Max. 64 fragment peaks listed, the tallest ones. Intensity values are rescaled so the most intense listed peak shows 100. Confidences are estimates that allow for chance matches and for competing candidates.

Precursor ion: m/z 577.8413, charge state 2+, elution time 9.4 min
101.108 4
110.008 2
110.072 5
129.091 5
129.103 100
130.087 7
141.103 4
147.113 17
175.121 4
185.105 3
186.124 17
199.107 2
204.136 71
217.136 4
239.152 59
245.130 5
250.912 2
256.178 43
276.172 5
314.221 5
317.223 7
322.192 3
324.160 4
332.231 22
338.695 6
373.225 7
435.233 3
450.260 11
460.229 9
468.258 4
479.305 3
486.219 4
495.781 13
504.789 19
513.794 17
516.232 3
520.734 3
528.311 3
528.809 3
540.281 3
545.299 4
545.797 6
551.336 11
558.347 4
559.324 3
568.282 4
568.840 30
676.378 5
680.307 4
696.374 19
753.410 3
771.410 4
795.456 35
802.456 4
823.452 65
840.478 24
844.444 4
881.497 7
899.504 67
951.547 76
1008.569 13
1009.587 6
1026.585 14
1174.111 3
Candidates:
1. VRPPEPFKGK, probability 0.99
PTMs: none; Elemental formula: C54H87N15O13; Intensity explained: 82%; Cleavages seen: 7 of 9; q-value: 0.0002; Precursor neutral mass: 1153.668 Da; Order not shown by the fragments: P4-P6
Assignments:
y1	147.113
y2	204.136
y3	332.231
y4	479.305
y7	802.456
y8	899.504
y8(2+)	450.260
y9(2+)	528.311
b2	256.178
b6	676.378
b6(2+)	338.695
b7	823.452
b8	951.547
b9	1008.569
b9(2+)	504.789
y1-H2O	129.103
y1-NH3	130.087
y2-H2O	186.124
y3-H2O	314.221
y5-NH3	559.324
y8-H2O	881.497
b2-NH3	239.152
b9-H2O(2+)	495.781
a7	795.456
precursor-H2O(2+)	568.840
int(PF-CO)	217.136
int(PF)	245.130
int(FK)	276.172
int(PPE)	324.160
int(PFK)	373.225
int(PPEPF)	568.282
int(PPEPFK)	696.374
imm K	101.108
y9(2+) iso1	528.809

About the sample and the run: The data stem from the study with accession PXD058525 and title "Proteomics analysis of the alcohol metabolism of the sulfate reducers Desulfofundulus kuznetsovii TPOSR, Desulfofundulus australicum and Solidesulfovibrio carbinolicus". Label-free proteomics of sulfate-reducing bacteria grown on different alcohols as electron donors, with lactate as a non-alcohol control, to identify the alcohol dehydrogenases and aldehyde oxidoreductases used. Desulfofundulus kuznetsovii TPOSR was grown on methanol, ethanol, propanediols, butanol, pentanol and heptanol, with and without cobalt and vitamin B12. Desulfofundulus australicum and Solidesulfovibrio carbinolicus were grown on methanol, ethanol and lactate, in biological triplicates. Conditions of this sample: material: cells; genotype: wild type; treatment: electron donor: ethanol; dose: 20 mM; medium: sulfate basal medium with cobalt and vitamin B12; time: mid-exponential phase. Digestion: trypsin. Instrument: Orbitrap Exploris 480 (fragmentation by HCD).